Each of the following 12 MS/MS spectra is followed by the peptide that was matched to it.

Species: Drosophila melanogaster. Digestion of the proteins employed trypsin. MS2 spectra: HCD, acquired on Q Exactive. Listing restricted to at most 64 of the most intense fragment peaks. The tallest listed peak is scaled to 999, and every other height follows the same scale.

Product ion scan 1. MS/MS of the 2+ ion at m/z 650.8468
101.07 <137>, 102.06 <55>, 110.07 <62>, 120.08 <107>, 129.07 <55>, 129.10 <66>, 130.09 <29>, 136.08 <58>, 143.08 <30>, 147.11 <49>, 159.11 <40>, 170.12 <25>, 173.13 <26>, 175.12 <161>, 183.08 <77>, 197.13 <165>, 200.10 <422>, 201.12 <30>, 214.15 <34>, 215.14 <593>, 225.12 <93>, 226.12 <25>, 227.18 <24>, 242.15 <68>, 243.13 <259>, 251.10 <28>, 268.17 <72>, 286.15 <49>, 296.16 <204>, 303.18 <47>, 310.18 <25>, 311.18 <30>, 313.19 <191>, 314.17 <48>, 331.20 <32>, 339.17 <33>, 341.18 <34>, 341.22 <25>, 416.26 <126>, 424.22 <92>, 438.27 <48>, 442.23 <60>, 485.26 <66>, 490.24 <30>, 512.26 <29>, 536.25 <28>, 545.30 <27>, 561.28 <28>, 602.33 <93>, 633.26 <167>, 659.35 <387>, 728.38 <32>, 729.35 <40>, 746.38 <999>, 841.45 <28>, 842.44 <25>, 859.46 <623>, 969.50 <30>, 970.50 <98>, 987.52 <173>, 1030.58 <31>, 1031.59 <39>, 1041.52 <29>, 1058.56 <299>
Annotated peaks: immonium Q = 101.07, a(1) = 102.06, int LS-CO = 173.13, y(1) = 175.12, int AQ = 200.10, int LS = 201.12, int QL-CO = 214.15, a(2) = 215.14, b(2)-H2O = 225.12, int QL = 242.15, b(2) = 243.13, y(2)-NH3 = 286.15, b(3)-H2O = 296.16, y(2) = 303.18, int IAQ = 313.19, y(3) = 416.26, b(4)-H2O = 424.22, b(4) = 442.23, y(9)-H2O^2 = 485.26, y(4) = 545.30, y(5) = 602.33, y(6) = 659.35, y(7)-NH3 = 729.35, y(7) = 746.38, y(8)-H2O = 841.45, y(8)-NH3 = 842.44, y(8) = 859.46, y(9)-H2O = 969.50, y(9)-NH3 = 970.50, y(9) = 987.52, y(10)-NH3 = 1041.52, y(10) = 1058.56
Ranking:
#1 EIAQLSGGELQR [99%]
Bonds covered: 10 of 11

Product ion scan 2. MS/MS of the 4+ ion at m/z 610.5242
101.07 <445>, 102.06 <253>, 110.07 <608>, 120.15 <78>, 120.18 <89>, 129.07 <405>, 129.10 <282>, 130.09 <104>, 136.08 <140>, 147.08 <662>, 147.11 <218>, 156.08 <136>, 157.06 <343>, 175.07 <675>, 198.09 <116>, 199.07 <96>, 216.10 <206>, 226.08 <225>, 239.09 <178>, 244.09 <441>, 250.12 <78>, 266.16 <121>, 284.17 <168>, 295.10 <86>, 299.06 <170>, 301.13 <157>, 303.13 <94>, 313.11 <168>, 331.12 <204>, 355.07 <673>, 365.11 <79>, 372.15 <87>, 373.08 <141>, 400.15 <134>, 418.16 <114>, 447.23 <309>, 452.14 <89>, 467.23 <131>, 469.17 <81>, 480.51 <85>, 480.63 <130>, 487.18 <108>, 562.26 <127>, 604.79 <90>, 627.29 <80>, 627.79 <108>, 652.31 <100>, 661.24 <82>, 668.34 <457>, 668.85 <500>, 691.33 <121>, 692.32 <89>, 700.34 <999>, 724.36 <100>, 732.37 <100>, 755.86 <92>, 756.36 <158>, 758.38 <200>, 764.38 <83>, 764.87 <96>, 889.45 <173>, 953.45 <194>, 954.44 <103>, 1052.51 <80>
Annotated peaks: immonium Q = 101.07, immonium H = 110.07, y(1)-H2O = 129.10, y(1)-NH3 = 130.09, immonium Y = 136.08, a(2) = 147.08, y(1) = 147.11, b(2)-H2O = 157.06, b(2) = 175.07, int SQ-H2O = 198.09, int SQ = 216.10, b(3)-H2O = 244.09, y(2)-H2O = 266.16, y(2) = 284.17, int YH = 301.13, int SSQ = 303.13, b(4)-H2O = 331.12, b(5)-H2O = 418.16, y(3) = 447.23, y(12)^3 = 467.23, y(4) = 562.26, y(12)-CH4SO^2 = 668.34, y(12)-CH4SO^2+i = 668.85, y(12)-H2O^2 = 691.33, y(12)^2 = 700.34, y(13)-CH4SO^2 = 732.37, y(13)-NH3^2 = 755.86, y(6) = 758.38, y(13)^2 = 764.38, y(13)^2+i = 764.87
Ranking:
#1 SSSSSSSSSQQPGRPSM(ox)PVDYHK [90%]
Bonds covered: 8 of 22

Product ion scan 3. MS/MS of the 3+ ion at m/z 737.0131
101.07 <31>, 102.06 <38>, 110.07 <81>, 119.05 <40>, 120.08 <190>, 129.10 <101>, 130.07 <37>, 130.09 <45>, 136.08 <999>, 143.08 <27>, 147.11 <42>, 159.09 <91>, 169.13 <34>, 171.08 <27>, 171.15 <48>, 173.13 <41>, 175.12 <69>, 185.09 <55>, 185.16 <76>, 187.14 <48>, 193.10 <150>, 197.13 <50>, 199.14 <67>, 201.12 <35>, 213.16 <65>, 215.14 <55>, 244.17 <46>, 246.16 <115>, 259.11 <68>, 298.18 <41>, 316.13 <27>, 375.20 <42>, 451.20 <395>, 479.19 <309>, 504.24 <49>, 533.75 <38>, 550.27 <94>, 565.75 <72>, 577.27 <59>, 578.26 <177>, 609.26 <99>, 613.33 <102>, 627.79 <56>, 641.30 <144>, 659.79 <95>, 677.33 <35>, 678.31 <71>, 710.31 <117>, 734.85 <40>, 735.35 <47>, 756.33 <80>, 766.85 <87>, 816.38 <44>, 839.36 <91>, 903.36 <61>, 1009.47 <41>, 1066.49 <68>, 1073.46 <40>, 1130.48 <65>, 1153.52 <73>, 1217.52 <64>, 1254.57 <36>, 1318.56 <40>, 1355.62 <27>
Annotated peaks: immonium Q = 101.07, immonium E = 102.06, immonium H = 110.07, immonium F = 120.08, immonium Y = 136.08, int VV-CO = 171.15, y(1) = 175.12, int VL-CO = 185.16, int LT-CO = 187.14, int LT-H2O = 197.13, int VV = 199.14, int VL = 213.16, int LT = 215.14, y(2) = 246.16, b(2) = 259.11, b(3) = 316.13, y(3) = 375.20, a(4) = 451.20, b(4) = 479.19, y(4) = 504.24, y(10)-CH4SO^2 = 533.75, a(5) = 550.27, y(10)^2 = 565.75, y(11)-CH4SO^2 = 577.27, b(5) = 578.26, y(11)^2 = 609.26, y(12)-CH4SO^2 = 627.79, y(5) = 641.30, y(12)^2 = 659.79, b(6) = 677.33, y(13)-CH4SO^2 = 678.31, y(13)^2 = 710.31, y(14)-CH4SO^2 = 734.85, y(14)-CH4SO^2+i = 735.35, y(6) = 756.33, y(14)^2 = 766.85, y(15)^2 = 816.38, y(7)-CH4SO = 839.36, y(7) = 903.36, y(9)-CH4SO = 1009.47, y(10)-CH4SO = 1066.49, y(9) = 1073.46, y(10) = 1130.48, y(11)-CH4SO = 1153.52, y(11) = 1217.52, y(12)-CH4SO = 1254.57, y(12) = 1318.56, y(13)-CH4SO = 1355.62
Ranking:
#1 (pyro)-QFGYVVLTTSGGIM(ox)DHEEAR [99%]
Bonds covered: 17 of 19

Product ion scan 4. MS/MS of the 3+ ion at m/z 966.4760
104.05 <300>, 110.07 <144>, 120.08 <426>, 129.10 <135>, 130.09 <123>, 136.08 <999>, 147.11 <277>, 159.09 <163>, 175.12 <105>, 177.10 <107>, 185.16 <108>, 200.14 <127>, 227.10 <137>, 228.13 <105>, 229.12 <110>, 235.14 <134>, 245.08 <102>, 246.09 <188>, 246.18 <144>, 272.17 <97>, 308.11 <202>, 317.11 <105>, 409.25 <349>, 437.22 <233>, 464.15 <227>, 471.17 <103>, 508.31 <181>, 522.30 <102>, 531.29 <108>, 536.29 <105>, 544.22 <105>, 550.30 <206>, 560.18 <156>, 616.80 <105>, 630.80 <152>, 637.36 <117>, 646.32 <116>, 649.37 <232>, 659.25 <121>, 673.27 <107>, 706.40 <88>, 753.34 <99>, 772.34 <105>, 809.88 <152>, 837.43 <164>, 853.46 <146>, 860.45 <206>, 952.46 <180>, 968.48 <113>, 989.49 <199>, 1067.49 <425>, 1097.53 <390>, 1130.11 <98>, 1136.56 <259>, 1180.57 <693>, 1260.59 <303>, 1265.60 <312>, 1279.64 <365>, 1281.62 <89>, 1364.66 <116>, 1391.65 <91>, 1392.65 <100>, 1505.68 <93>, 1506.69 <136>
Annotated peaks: immonium M = 104.05, immonium H = 110.07, immonium F = 120.08, y(1)-H2O = 129.10, y(1)-NH3 = 130.09, immonium Y = 136.08, y(1) = 147.11, int NL-CO = 200.14, int NL = 228.13, int LD = 229.12, int DE = 245.08, int MN = 246.09, y(2) = 246.18, y(3) = 409.25, b(4) = 437.22, y(4) = 508.31, a(5) = 522.30, b(5) = 550.30, b(11)^2 = 630.80, y(5) = 637.36, b(6) = 649.37, b(7) = 706.40, b(13)^2 = 753.34, b(14)^2 = 809.88, y(7) = 837.43, b(8) = 853.46, y(8) = 952.46, b(9) = 968.48, y(9) = 1067.49, b(10) = 1097.53, y(10) = 1180.57, b(11) = 1260.59, y(11) = 1279.64, b(12) = 1391.65, y(24)^2 = 1392.65, b(13) = 1505.68, b(13)+i = 1506.69
Ranking:
#1 IEGHIVGFDEYMNLVLDDAEEVYVK [90%]
Bonds covered: 21 of 24

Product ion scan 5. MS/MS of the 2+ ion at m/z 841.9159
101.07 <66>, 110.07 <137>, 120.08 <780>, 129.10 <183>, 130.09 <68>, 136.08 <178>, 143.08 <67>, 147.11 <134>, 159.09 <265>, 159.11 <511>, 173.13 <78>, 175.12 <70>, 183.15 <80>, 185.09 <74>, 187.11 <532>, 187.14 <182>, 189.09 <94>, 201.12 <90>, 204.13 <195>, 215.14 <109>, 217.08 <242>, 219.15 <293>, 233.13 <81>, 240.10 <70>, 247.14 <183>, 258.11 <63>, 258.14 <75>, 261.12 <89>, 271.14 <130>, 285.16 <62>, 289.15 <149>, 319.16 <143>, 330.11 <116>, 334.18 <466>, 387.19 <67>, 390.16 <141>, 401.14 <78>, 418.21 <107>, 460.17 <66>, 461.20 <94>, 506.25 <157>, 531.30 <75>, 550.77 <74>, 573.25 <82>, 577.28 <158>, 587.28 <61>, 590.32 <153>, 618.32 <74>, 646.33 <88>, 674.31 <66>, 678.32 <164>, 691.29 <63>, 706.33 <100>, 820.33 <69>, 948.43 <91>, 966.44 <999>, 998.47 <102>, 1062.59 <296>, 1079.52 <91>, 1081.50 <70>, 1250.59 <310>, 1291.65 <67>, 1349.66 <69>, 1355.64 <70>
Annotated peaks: immonium F = 120.08, y(1)-H2O = 129.10, y(1)-NH3 = 130.09, immonium Y = 136.08, y(1) = 147.11, a(2) = 159.11, b(2) = 187.11, int VF-CO = 219.15, int PY-CO = 233.13, int VF = 247.14, y(2)-H2O = 258.14, int PY = 261.12, int VGN = 271.14, int GNI = 285.16, b(3) = 334.18, y(3)-H2O = 387.19, int PYE = 390.16, int FVGN = 418.21, int PYEA = 461.20, y(4) = 506.25, y(5) = 577.28, b(6)-NH3 = 587.28, int PYEATE = 691.29, y(6) = 706.33, y(8)-H2O = 948.43, y(8) = 966.44, y(9) = 1079.52, y(11) = 1250.59, y(12) = 1349.66
Ranking:
#1 SVFVGNIPYEATEEK [99%]
Bonds covered: 9 of 14

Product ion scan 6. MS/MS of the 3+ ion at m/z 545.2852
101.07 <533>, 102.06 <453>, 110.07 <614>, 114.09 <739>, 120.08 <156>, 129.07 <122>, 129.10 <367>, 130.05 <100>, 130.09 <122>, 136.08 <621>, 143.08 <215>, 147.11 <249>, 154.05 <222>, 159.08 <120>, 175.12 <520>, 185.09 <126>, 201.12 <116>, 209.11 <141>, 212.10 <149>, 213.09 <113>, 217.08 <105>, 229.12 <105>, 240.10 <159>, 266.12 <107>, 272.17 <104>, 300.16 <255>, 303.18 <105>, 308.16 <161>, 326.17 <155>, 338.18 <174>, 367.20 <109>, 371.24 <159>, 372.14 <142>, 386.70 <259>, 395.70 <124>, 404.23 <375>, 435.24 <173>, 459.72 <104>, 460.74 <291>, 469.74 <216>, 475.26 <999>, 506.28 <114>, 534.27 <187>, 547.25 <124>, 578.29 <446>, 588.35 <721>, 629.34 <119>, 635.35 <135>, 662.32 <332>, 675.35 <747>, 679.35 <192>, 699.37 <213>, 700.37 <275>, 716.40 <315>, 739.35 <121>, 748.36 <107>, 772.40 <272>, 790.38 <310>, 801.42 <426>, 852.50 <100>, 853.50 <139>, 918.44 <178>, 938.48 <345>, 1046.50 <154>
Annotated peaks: immonium Q = 101.07, immonium H = 110.07, y(1) = 175.12, a(2) = 185.09, b(2) = 213.09, y(2) = 303.18, b(3)-H2O = 308.16, b(3) = 326.17, b(7)^2 = 395.70, y(3) = 404.23, b(8)^2 = 459.72, y(4) = 475.26, a(5) = 506.28, b(5) = 534.27, y(5) = 588.35, b(6) = 662.32, y(6) = 716.40, b(7) = 790.38, b(8) = 918.44, b(9) = 1046.50
Ranking:
#1 (pyro)-QTLAHQQQQLATQR [99%]
Bonds covered: 11 of 13

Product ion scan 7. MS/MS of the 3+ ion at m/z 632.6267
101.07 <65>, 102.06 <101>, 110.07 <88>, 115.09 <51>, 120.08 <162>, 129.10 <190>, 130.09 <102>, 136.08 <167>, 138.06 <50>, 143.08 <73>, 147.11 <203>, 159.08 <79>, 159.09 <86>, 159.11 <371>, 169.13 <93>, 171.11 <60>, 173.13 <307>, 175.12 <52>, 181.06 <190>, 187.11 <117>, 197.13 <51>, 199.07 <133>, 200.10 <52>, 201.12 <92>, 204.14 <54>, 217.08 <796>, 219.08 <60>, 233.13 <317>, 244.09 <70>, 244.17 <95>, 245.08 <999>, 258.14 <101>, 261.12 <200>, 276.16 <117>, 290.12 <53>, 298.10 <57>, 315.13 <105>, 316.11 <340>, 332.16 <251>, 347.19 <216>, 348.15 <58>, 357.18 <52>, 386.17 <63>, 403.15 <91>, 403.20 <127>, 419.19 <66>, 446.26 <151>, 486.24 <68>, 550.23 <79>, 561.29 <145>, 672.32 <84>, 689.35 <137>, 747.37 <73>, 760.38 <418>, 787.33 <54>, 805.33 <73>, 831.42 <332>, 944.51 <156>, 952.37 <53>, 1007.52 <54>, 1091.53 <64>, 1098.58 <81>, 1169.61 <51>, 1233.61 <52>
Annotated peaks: immonium Q = 101.07, immonium E = 102.06, int AA-CO = 115.09, y(1)-H2O = 129.10, y(1)-NH3 = 130.09, immonium Y = 136.08, int AA = 143.08, y(1) = 147.11, int AS = 159.08, int VA = 171.11, int AQ = 200.10, a(2) = 217.08, int AM(ox) = 219.08, int PY-CO = 233.13, int QD = 244.09, b(2) = 245.08, y(2)-H2O = 258.14, int PY = 261.12, y(2) = 276.16, int AAM(ox) = 290.12, b(3)-H2O = 298.10, int AQD = 315.13, b(3) = 316.11, int PYA = 332.16, y(3) = 347.19, int SPY = 348.15, int AAQD = 386.17, b(4) = 403.15, int PYAA = 403.20, int ASPY = 419.19, y(4) = 446.26, int PYAAM(ox) = 550.23, y(5) = 561.29, y(6)-NH3 = 672.32, y(6) = 689.35, y(14)^2 = 747.37, y(7) = 760.38, b(8)-H2O = 787.33, b(8) = 805.33, y(8) = 831.42, y(9) = 944.51, b(9) = 952.37, y(10) = 1091.53, y(11)-CH4SO = 1098.58, y(12)-CH4SO = 1169.61, y(12) = 1233.61
Ranking:
#1 DEASPYAAM(ox)LAAQDVAEK [99%]
Bonds covered: 14 of 17

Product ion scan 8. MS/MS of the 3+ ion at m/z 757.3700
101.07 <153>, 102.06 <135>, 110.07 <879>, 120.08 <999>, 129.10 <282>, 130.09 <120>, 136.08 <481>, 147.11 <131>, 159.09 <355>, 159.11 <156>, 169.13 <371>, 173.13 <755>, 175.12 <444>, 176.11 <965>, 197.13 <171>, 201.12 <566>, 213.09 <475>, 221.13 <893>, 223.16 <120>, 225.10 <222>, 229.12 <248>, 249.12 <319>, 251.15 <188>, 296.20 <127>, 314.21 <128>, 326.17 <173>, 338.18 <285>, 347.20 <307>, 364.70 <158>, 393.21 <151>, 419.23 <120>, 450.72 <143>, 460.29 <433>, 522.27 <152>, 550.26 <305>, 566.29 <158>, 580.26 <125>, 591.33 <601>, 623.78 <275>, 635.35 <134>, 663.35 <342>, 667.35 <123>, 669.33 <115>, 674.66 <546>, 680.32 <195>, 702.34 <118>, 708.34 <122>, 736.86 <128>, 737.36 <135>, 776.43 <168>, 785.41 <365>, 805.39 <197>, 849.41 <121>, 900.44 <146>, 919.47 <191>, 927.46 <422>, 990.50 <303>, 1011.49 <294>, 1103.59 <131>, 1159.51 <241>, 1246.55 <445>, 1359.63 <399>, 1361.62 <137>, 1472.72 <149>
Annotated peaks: immonium H = 110.07, immonium F = 120.08, int LS-CO = 173.13, y(1) = 175.12, int LS = 201.12, int PD = 213.09, a(2) = 221.13, int HL-CO = 223.16, int SH = 225.10, int DL = 229.12, b(2) = 249.12, int HL = 251.15, int LLS-H2O = 296.20, int LLS = 314.21, int PDL = 326.17, int LSH = 338.18, y(3) = 347.20, y(6)^2 = 364.70, y(7)^2 = 393.21, y(8)^2 = 450.72, y(4) = 460.29, int PDLSH = 550.26, y(11)^2 = 580.26, y(5) = 591.33, y(12)^2 = 623.78, int PDLSHL = 663.35, y(19)^3 = 674.66, y(13)^2 = 680.32, y(20)^3 = 708.34, y(14)^2 = 736.86, y(14)^2+i = 737.36, y(7) = 785.41, y(15)^2 = 805.39, y(8) = 900.44, y(19)^2 = 1011.49, y(11) = 1159.51, y(12) = 1246.55, y(13) = 1359.63, y(14) = 1472.72
Ranking:
#1 FTPDLSHLLSGSDDGHMIATR [99%]
Bonds covered: 14 of 20

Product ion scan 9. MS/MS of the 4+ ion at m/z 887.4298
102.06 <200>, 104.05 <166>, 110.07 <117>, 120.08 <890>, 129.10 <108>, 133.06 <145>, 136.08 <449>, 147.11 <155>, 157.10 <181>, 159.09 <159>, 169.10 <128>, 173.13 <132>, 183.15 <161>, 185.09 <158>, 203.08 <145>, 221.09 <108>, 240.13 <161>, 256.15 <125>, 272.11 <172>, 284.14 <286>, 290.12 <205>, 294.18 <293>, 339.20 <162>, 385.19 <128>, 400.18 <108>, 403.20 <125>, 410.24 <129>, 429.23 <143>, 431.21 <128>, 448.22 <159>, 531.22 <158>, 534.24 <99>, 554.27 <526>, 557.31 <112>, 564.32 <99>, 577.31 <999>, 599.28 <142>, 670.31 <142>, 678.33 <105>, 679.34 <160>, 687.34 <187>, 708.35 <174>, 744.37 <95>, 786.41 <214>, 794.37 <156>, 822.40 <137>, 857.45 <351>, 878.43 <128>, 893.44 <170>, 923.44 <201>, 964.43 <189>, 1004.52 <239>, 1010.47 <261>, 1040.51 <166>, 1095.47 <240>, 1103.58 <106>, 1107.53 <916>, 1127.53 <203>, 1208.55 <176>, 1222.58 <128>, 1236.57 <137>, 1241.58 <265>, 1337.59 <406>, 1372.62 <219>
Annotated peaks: immonium E = 102.06, immonium M = 104.05, immonium H = 110.07, immonium F = 120.08, y(1)-H2O = 129.10, immonium Y = 136.08, y(1) = 147.11, int PS-CO = 157.10, immonium W = 159.09, int PA = 169.10, int PS = 185.09, int GY = 221.09, int PAA = 240.13, int PW-CO = 256.15, int PW = 284.14, y(2) = 294.18, int PAAV = 339.20, int PSTN = 400.18, int PAAVA = 410.24, int PWF = 431.21, b(4) = 448.22, int PSTNM = 531.22, y(9)^2 = 554.27, int PAAVAF = 557.31, y(4) = 577.31, b(6)-NH3 = 599.28, b(7)-NH3 = 670.31, int PISGWH = 678.33, b(7) = 687.34, y(5) = 708.35, b(8) = 786.41, y(6) = 822.40, b(9) = 857.45, y(7) = 923.44, b(10) = 1004.52, y(8) = 1010.47, b(11) = 1103.58, y(9) = 1107.53, y(10) = 1236.57, y(24)-NH3^2 = 1372.62
Ranking:
#1 IGYNPAAVAFVPISGWHGDNMLEPSTNMPWFK [90%]
Bonds covered: 15 of 31

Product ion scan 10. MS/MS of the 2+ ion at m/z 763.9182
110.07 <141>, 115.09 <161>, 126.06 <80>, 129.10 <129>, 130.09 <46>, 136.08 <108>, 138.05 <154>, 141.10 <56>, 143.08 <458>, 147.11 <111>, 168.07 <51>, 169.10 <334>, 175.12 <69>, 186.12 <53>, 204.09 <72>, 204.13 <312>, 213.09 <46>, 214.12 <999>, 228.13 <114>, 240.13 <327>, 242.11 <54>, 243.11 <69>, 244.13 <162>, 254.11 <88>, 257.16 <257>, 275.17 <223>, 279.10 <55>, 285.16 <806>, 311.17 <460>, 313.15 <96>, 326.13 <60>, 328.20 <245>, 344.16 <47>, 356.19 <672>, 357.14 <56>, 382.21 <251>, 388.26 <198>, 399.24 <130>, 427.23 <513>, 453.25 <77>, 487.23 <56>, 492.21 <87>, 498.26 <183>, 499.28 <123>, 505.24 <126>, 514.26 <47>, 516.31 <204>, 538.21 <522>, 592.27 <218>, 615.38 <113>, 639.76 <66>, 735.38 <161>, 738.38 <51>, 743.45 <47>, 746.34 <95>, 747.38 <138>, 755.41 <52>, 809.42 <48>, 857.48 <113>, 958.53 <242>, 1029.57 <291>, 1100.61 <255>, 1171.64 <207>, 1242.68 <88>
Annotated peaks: a(2) = 115.09, y(1)-H2O = 129.10, y(1)-NH3 = 130.09, b(2) = 143.08, y(1) = 147.11, a(3) = 186.12, y(2) = 204.13, b(3) = 214.12, int QV = 228.13, int NQ = 243.11, int AAT = 244.13, y(3)-H2O = 257.16, y(3) = 275.17, b(4) = 285.16, a(5) = 328.20, int TNQ = 344.16, b(5) = 356.19, y(4) = 388.26, a(6) = 399.24, b(6) = 427.23, b(7) = 498.26, y(5)-NH3 = 499.28, y(5) = 516.31, y(6) = 615.38, y(7) = 743.45, precursor-NH3^2 = 755.41, y(8) = 857.48, y(9) = 958.53, y(10) = 1029.57, y(11) = 1100.61, y(12) = 1171.64, y(13) = 1242.68
Ranking:
#1 AAAAAAAATNQVQLAGK [99%]
Bonds covered: 15 of 16

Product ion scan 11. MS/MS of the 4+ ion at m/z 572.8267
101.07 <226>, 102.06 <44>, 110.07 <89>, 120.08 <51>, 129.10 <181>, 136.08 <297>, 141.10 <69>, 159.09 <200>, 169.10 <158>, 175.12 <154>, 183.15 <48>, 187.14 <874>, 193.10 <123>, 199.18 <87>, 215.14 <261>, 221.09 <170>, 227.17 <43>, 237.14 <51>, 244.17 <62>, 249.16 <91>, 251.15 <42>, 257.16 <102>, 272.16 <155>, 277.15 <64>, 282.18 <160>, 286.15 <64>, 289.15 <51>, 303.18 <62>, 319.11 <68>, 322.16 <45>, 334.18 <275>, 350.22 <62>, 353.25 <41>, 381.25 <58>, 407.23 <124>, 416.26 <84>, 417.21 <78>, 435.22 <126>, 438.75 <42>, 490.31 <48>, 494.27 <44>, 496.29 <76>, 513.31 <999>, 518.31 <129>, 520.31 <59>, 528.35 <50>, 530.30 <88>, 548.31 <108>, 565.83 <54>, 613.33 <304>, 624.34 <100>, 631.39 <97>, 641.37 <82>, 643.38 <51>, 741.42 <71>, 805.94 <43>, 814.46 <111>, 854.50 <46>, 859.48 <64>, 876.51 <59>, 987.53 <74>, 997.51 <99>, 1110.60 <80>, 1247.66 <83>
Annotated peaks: immonium Q = 101.07, immonium H = 110.07, immonium Y = 136.08, int PA-CO = 141.10, int PA = 169.10, y(1) = 175.12, a(2) = 187.14, int GY-CO = 193.10, int IL-CO = 199.18, b(2) = 215.14, int GY = 221.09, int IL = 227.17, int VH = 237.14, a(3) = 244.17, int YI-CO = 249.16, int HI = 251.15, y(4)^2 = 257.16, b(3) = 272.16, int YI = 277.15, int LPA = 282.18, y(2)-NH3 = 286.15, y(2) = 303.18, int LGY = 334.18, int IVH = 350.22, int PAIV = 381.25, a(4) = 407.23, y(3) = 416.26, b(4)-H2O = 417.21, b(4) = 435.22, y(4)-NH3 = 496.29, y(4) = 513.31, int PAIVH = 518.31, a(5) = 520.31, b(5)-H2O = 530.30, b(5) = 548.31, y(10)^2 = 624.34, int PAIVHI = 631.39, y(5) = 641.37, b(6)-H2O = 643.38, y(14)-NH3^2 = 805.94, y(14)^2 = 814.46, y(8) = 997.51, y(9) = 1110.60, y(10) = 1247.66
Ranking:
#1 TLGYILPAIVHINNQQPLQR [99%]
Bonds covered: 13 of 19

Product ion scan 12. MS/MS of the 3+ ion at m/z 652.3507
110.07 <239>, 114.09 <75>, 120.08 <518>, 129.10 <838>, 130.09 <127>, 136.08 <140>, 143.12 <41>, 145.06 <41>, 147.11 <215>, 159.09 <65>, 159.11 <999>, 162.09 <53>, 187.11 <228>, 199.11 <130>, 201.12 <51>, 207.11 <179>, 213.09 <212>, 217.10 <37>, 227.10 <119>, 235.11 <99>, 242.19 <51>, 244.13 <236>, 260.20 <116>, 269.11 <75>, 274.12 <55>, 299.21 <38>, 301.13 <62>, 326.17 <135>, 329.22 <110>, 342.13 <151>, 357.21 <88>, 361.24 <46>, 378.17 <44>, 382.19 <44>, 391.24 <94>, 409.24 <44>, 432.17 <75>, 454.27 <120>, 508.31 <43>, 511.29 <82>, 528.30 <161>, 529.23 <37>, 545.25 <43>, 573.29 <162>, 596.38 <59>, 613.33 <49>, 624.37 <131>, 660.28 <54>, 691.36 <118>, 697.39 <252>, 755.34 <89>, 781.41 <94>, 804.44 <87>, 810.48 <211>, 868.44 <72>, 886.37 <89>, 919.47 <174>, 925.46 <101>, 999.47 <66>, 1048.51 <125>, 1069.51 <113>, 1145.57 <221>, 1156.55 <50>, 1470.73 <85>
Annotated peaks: immonium H = 110.07, y(1)-H2O = 129.10, y(1)-NH3 = 130.09, immonium Y = 136.08, y(1) = 147.11, a(2) = 159.11, b(2) = 187.11, int PE-CO = 199.11, int PD = 213.09, int PE = 227.10, y(2)-H2O = 242.19, b(3) = 244.13, y(2) = 260.20, int HM = 269.11, int GLK = 299.21, int YH = 301.13, int PDI = 326.17, a(4) = 329.22, int PED = 342.13, b(4) = 357.21, int HMI = 382.19, y(3) = 391.24, int YHM = 432.17, b(9)^2 = 454.27, y(4) = 528.30, int LYHM = 545.25, y(9)^2 = 573.29, y(5) = 691.36, b(7) = 697.39, int PEDLYH = 755.34, y(6) = 804.44, b(8) = 810.48, y(7) = 919.47, y(8) = 1048.51, y(9) = 1145.57, y(12) = 1470.73
Ranking:
#1 SVGLKPDIPEDLYHMIK [99%]
Bonds covered: 14 of 16